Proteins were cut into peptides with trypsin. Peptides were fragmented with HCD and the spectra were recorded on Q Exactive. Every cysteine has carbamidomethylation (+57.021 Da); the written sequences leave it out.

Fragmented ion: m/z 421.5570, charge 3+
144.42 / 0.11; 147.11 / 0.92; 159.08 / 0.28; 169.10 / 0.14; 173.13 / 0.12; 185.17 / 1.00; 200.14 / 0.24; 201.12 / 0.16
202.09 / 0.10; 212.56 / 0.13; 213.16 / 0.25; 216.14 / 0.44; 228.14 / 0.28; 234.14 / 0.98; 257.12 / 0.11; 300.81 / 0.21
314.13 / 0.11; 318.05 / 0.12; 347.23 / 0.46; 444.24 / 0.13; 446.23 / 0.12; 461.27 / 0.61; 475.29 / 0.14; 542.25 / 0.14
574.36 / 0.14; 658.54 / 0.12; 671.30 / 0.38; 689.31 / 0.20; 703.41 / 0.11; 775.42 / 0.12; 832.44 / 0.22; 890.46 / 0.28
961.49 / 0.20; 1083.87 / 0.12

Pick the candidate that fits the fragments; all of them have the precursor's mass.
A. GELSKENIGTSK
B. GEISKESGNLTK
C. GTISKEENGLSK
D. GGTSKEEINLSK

Chosen: D (GGTSKEEINLSK). Ion matches (b and y): 2 for A, 2 for B, 4 for C and 8 for D.

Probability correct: 99%
Peak labels:
y1 147.11
int. GT 159.08
int. LS-CO 173.13
int. IN-CO 200.14
int. LS 201.12
y2-H2O 216.14
int. IN 228.14
y2 234.14
y3 347.23
y4-NH3 444.24
y4 461.27
b6-H2O 542.25
y5 574.36
b7-H2O 671.30
b7 689.31
y6 703.41
y7 832.44